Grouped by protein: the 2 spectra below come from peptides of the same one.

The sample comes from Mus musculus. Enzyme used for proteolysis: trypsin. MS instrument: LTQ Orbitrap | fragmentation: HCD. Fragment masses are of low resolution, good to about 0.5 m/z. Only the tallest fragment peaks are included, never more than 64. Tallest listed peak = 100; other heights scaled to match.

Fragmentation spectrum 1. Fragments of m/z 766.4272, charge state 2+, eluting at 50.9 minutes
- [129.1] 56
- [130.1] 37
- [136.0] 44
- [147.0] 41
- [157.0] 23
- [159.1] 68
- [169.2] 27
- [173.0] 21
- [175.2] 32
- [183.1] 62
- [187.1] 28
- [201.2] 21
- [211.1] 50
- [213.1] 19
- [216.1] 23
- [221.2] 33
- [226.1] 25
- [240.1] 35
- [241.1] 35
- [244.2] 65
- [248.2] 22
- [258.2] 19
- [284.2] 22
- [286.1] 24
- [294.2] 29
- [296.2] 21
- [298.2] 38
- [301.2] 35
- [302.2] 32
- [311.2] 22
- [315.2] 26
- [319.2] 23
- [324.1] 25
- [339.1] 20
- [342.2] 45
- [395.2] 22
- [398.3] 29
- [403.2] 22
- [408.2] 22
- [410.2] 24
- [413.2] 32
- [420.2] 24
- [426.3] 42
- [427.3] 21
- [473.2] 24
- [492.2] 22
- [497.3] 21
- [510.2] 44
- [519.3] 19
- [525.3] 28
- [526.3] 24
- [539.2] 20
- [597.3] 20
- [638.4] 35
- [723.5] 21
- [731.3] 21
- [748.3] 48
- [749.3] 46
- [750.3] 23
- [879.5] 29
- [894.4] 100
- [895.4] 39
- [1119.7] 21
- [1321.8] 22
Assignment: PLSQVLPSLSPEHK
ID confidence: firm, 99%
Peak labels: y1-H2O 129.1, y1 147.0, a2 183.1, b2 211.1, y2 284.2, b3 298.2, y3-H2O 395.2, a4 398.3, b4-H2O 408.2, y3 413.2, b4 426.3, y4-H2O 492.2, a5 497.3, y4 510.2, b5 525.3, y5 597.3, b6 638.4, y8 894.4, y8 isotope 895.4, b11 1119.7, y12 1321.8

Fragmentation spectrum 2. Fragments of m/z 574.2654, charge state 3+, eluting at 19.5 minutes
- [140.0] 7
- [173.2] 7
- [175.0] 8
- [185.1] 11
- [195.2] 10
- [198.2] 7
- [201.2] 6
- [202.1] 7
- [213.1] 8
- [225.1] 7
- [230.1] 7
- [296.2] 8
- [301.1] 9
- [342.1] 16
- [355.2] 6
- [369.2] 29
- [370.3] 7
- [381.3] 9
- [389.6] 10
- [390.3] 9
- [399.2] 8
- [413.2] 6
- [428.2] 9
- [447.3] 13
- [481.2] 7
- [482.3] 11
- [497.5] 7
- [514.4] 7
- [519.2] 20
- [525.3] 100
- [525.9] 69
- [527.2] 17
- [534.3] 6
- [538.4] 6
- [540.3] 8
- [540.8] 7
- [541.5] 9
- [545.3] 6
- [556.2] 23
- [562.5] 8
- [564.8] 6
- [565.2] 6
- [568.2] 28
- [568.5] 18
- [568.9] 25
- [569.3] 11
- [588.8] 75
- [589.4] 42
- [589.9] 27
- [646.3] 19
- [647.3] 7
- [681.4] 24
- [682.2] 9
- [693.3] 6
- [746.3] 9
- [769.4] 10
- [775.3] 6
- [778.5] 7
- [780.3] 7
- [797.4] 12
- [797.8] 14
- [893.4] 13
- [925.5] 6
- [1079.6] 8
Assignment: QTEADPSVDMKEQSR
ID confidence: firm, 99%
Peak labels: y1 175.0, a2 202.1, b2-NH3 213.1, b2 230.1, b3-NH3 342.1, y6 2+ 389.6, y3 390.3, b4-NH3 413.2, y7 2+ 447.3, y4 519.2, y14-H2O 3+ 525.9, b5-H2O 527.2, y9 2+ 540.3, b5 545.3, parent-H2O 3+ 568.5, y10 2+ 588.8, y11 2+ 646.3, y13 2+ 746.3, y6 778.5, y7 893.4, y9 1079.6

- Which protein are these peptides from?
  Serine/arginine repetitive matrix protein 2 (Srrm2, Q8BTI8).